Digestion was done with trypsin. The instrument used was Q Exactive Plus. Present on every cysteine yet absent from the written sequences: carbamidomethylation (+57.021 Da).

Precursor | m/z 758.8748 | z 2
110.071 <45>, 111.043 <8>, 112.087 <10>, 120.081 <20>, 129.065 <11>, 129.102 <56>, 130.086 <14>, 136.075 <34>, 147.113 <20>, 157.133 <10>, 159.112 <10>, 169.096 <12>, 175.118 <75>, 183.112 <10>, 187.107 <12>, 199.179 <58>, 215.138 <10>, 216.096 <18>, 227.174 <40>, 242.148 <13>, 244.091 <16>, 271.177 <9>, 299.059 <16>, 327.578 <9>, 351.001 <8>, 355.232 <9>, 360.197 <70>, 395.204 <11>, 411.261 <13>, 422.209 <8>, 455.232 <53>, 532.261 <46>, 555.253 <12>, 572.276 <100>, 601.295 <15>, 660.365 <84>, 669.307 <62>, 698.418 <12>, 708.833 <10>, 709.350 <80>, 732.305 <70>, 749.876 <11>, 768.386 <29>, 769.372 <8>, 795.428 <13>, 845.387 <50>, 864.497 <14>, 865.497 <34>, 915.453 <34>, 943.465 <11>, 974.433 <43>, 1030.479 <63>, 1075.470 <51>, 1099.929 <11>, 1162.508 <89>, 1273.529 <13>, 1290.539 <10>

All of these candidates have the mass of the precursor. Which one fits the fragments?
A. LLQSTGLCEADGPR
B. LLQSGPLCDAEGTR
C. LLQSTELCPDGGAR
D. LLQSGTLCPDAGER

C

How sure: near certain
Peak labels: imm. R-NH3 (112.09); int GA (129.07); y1 (175.12); a2 (199.18); int QS (216.10); b2 (227.17); int LQ (242.15); b3 (355.23); y4 (360.20); y6-NH3 (555.25); y6 (572.28); y7 (732.31); y8 (845.39); y9 (974.43); y10 (1075.47); y11 (1162.51)